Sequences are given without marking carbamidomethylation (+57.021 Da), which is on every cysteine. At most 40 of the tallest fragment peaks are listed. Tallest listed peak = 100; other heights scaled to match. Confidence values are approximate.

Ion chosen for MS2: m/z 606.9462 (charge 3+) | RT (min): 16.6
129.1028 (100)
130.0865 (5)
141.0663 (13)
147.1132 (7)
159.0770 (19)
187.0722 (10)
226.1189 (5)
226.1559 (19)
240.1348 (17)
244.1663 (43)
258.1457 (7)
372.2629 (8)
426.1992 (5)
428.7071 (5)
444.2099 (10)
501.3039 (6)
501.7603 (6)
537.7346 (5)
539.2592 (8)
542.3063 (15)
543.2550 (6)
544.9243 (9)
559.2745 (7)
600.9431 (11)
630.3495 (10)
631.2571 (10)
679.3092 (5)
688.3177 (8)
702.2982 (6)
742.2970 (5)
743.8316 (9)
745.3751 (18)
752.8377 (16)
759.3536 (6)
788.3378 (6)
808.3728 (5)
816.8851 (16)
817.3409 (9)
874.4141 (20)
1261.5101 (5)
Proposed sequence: GEKEEEDKEDEEKPK
Estimated probability: 99%
Elemental formula: C74H119N19O34 | Monoisotopic mass: 1817.8167 Da | Matched intensity: 84% | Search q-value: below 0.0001 | Protein match: Heat shock protein HSP 90-beta (Hsp90ab1, P11499) | Species: Mus musculus | Observed mass: 1817.817 Da | Order not shown by the fragments: G1-E2
Peaks accounted for:
m/z 129.1028: y1-H2O
m/z 244.1663: y2
m/z 874.4141: y7
m/z 159.0770: a2
m/z 226.1559: y2-H2O
m/z 745.3751: y6
m/z 240.1348: internal EK-H2O
m/z 752.8377: y12^2
m/z 816.8851: y13^2
m/z 600.9431: precursor-H2O^3
m/z 630.3495: y5
m/z 187.0722: b2
m/z 444.2099: b4
m/z 544.9243: y13^3
m/z 743.8316: y12-H2O^2
m/z 688.3177: y11^2
m/z 372.2629: y3
m/z 147.1132: y1
m/z 258.1457: internal EK
m/z 559.2745: y9^2
m/z 788.3378: b13^2
m/z 501.7603: y8^2
m/z 501.3039: y4
m/z 702.2982: b6
m/z 537.7346: b9^2
m/z 130.0865: y1-NH3
m/z 808.3728: y13-NH3^2
m/z 679.3092: y11-H2O^2
m/z 426.1992: b4-H2O
m/z 428.7071: y7-H2O^2

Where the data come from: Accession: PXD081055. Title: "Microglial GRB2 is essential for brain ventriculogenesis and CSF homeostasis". Species sampled: Mus musculus. Conditions of this sample: material: whole brain; genotype: wild type (Grb2 fl/fl control). The peptides result from digestion with trypsin. Fragmentation by HCD; spectra measured on Q Exactive Plus.